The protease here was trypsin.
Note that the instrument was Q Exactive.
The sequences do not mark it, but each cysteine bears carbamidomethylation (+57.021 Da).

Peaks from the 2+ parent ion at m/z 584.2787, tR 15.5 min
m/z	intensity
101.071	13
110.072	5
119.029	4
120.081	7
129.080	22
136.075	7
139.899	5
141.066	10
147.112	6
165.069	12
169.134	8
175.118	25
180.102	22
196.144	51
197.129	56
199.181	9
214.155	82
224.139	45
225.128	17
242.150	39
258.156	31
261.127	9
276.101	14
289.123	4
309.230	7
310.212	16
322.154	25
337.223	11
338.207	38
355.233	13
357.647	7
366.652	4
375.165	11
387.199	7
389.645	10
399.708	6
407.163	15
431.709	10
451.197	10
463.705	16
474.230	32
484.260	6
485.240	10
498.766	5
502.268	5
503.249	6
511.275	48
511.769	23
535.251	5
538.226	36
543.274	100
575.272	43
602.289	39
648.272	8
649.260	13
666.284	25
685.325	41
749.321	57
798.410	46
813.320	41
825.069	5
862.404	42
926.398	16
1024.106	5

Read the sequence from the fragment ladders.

Precursor m/z = 584.2787, charge = 2+, neutral mass = 1166.543 Da.

With water plus a proton (19.018) as the starting point, the y ladder from the C-terminus reads:
y1 175.118: +156.100 = R
y2 322.154: +147.036 = M(+15.99)
y3 451.197: +129.043 = E
y4 538.226: +87.029 = S
y5 666.284: +128.058 = Q
y6 813.320: +147.036 = M(+15.99)
y7 926.398: +113.078 = L/I
Interval from the last y ion to the full peptide (MH+): 241.15 = possibly L/I + Q (order not shown)

Starting from a proton (1.007), the b series reads from the N-terminus:
b2 242.150: +241.143 = possibly L/I + Q (order not shown)
b3 355.233: +113.083 = L/I
b4 502.268: +147.035 = M(+15.99)

Sequence with mass gaps: [gap 241.143]LM[Oxidation]QSEM[Oxidation]R. Leu and Ile weigh the same, so both are written L.

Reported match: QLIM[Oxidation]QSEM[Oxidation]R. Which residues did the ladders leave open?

QL accounts for the 241.143 gap (calc. 241.143).
Peptide mass: 1166.542 Da (calculated).

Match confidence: very high, 99%
Ion assignments: {"101.071": "a1+", "175.118": "y1+", "214.155": "a2+", "224.139": "b2-H2O+", "242.150": "b2+", "258.156": "y2-CH4SO+", "322.154": "y2+", "337.223": "b3-H2O+", "338.207": "b3-NH3+", "355.233": "b3+", "375.165": "y6-CH4SO++", "387.199": "y3-CH4SO+", "407.163": "y6++", "431.709": "y7-CH4SO++", "451.197": "y3+", "463.705": "y7++", "474.230": "y4-CH4SO+", "484.260": "b4-H2O+", "485.240": "b4-NH3+", "502.268": "b4+", "538.226": "y4+", "575.272": "precursor-H2O++", "602.289": "y5-CH4SO+", "648.272": "y5-H2O+", "649.260": "y5-NH3+", "666.284": "y5+", "749.321": "y6-CH4SO+", "813.320": "y6+", "862.404": "y7-CH4SO+", "926.398": "y7+"}